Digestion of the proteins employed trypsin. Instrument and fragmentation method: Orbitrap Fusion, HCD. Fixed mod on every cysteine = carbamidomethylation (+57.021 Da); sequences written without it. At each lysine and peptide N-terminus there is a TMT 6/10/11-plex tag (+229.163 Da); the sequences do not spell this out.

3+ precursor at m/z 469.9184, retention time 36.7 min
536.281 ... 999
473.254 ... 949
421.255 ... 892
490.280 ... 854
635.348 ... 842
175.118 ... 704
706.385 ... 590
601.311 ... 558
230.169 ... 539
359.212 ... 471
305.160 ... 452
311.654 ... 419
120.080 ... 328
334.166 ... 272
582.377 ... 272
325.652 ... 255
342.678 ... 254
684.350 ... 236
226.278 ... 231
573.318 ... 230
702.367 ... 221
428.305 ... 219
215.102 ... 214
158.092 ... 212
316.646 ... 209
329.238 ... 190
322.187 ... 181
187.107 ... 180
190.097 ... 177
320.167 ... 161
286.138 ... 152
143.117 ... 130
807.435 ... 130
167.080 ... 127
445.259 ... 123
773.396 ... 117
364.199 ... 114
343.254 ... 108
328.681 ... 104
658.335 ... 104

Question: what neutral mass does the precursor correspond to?
1406.733 Da, which is the difference m/z − 1.00728 multiplied by 3.

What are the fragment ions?
- y(1), 175.118
- y(2), 322.187
- y(3), 421.255
- y(4), 536.281
- y(5), 635.348
- y(6), 706.385
- y(7), 807.435
- b(1), 359.212
- b(2), 473.254
- b(3), 601.311
- b(4), 702.367
- b(5), 773.396
- y(1)-NH3, 158.092
- y(2)-NH3, 305.160
- b(4)-H2O, 684.350
- a(2), 445.259
- a(3), 573.318
- internal VD-CO, 187.107
- internal VD, 215.102
- internal AVD, 286.138
- Imm-F, 120.080
- whole tag, 230.169

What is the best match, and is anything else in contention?
ENQTAVDVFR (confidence 99%)

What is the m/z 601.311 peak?
For m/z 601.311, the assignment is b(3): the first 3 residues (ENQ), charge 1+.

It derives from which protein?
GTP-binding protein Rheb (RHEB, Q15382), residues 152 to 161.

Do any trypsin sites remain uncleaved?
Missed sites: 0.

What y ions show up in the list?
y1, y2, y3, y4, y5, y6 and y7.